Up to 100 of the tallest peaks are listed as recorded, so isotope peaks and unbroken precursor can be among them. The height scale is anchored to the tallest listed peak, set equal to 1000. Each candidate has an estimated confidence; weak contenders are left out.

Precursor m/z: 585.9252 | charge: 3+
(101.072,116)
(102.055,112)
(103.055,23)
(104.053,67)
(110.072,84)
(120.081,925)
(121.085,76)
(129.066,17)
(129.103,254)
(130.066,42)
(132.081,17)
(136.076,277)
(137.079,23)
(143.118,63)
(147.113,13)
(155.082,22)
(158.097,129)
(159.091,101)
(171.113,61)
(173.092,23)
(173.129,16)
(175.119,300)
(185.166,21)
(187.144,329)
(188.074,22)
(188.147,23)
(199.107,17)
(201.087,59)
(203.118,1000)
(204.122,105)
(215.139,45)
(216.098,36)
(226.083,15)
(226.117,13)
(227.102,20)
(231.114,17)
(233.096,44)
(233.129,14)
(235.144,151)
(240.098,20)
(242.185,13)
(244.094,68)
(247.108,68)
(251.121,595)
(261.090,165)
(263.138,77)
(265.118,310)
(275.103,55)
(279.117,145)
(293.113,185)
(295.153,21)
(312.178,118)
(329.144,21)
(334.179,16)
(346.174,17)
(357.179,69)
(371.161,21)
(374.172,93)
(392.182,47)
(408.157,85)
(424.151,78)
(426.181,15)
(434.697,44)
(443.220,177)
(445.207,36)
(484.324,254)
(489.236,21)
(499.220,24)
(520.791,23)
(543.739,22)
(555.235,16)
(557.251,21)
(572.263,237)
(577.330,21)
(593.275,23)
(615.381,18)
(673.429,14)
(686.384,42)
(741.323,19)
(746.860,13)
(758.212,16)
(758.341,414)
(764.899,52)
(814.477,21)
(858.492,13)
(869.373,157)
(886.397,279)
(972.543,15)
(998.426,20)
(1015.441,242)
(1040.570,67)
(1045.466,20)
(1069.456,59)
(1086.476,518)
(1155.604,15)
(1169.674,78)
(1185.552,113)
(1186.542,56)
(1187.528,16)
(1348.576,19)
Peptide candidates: {"FMEYVAEQWEMHR": 0.99}
Modified residues: none; Error: -0.4 ppm; Bond coverage: 11 of 12; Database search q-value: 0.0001; Source protein: Protein regulator of cytokinesis 1 (PRC1, O43663)
Matched peaks: 175.119: y1; 312.178: y2; 443.220: y3; 572.263: y4; 758.341: y5; 886.397: y6; 1015.441: y7; 1086.476: y8; 543.739: y8(2+); 1185.552: y9; 593.275: y9(2+); 279.117: b2; 408.157: b3; 741.323: b6; 998.426: b8; 295.153: y2-NH3; 555.235: y4-NH3; 371.161: y5-NH3(2+); 869.373: y6-NH3; 434.697: y6-H2O(2+); 499.220: y7-H2O(2+); 1069.456: y8-NH3; 251.121: a2; 143.118: int VA-CO; 171.113: int VA; 173.092: int AE-CO; 201.087: int AE; 233.096: int ME-CO; 235.144: int YV-CO; 261.090: int ME; 263.138: int YV; 265.118: int EY-CO; 275.103: int EY-H2O; 293.113: int EY; 329.144: int AEQ; 334.179: int YVA; 374.172: int EYV-H2O; 392.182: int EYV; 424.151: int MEY; 101.072: immonium Q; 102.055: immonium E; 104.053: immonium M; 110.072: immonium H; 120.081: immonium F; 136.076: immonium Y; 159.091: immonium W; 121.085: immonium F isotope; 137.079: immonium Y isotope

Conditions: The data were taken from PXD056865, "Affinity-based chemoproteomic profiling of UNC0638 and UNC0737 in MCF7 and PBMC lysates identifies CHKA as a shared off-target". The sample comes from Homo sapiens. Experimental condition: strain: MCF7; material: whole cell lysate; extract: affinity pull-down on immobilised UNC0965 (biotinylated UNC0638). Digest: trypsin. Mass spectrometer used: Q Exactive. Peaks come from MaxQuant's processed lists, in which most multiply charged fragments are given as 1+.